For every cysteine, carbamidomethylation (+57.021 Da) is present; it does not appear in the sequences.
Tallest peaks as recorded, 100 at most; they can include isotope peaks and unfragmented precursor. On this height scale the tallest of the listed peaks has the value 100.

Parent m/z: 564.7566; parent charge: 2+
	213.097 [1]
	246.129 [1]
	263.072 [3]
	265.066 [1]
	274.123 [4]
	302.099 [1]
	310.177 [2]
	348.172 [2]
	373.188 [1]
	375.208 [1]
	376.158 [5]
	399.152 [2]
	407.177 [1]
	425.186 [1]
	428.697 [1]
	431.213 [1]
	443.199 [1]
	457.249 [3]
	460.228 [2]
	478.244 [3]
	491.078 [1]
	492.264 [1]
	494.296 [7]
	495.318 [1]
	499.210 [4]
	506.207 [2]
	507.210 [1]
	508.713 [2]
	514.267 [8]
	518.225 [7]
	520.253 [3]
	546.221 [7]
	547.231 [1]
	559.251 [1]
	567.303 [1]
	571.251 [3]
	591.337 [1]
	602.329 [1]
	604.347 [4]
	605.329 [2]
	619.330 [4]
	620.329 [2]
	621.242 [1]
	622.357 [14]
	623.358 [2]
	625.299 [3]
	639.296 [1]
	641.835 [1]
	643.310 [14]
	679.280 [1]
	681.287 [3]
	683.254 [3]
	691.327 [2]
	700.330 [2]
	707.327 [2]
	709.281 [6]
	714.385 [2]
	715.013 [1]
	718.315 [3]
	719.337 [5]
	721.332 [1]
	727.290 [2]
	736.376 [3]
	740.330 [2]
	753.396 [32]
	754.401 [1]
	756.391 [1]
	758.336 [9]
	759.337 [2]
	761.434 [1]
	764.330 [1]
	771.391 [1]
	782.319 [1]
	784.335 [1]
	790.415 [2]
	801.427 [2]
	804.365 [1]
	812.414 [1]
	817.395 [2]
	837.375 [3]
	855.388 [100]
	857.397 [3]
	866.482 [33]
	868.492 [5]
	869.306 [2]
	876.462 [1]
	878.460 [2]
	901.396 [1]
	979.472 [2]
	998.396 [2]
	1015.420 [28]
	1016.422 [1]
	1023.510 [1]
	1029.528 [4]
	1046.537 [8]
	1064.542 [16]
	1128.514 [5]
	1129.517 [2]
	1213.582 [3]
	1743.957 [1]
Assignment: ICPDEGFYK (secure, 99%)
Modifications: only the fixed ones | Theoretical neutral mass: 1127.4957 Da | Error: +2.6 ppm | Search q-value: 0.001 | From protein: NEDD8-conjugating enzyme Ubc12 (Ube2m, P61082) | Species: Mus musculus | Neutral mass: 1127.499 Da | Specificity: one end was not made by the enzyme
Identified fragments: 310.177 -> y2, 457.249 -> y3, 514.267 -> y4, 643.310 -> y5, 758.336 -> y6, 855.388 -> y7, 1015.420 -> y8, 274.123 -> b2, 625.299 -> y5-H2O, 740.330 -> y6-H2O, 837.375 -> y7-H2O, 998.396 -> y8-NH3, 499.210 -> y8-H2O^2, 246.129 -> a2, 302.099 -> DEG internal, 399.152 -> PDEG internal, 546.221 -> PDEGF internal, 709.281 -> PDEGFY internal, 759.337 -> y6 iso1, 1016.422 -> y8 iso1

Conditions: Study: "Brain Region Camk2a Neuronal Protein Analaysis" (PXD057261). The sample was obtained from Mus musculus. Camk2a+ excitatory neurons in mice were labelled in vivo with a cell-type-specific BONCAT tool (mutant PheRS expressed under Camk2a-Cre), brain regions were dissected, and labelled nascent proteins were enriched and analysed by LC-MS. These runs compare cortex from a BONCAT transgenic mouse with a wild-type background control to identify labelled neuronal proteins. Conditions of this sample: extract: BONCAT-labelled protein enrichment (DBCO beads). Peptides were produced with trypsin as the protease. Spectra were acquired on timsTOF Pro.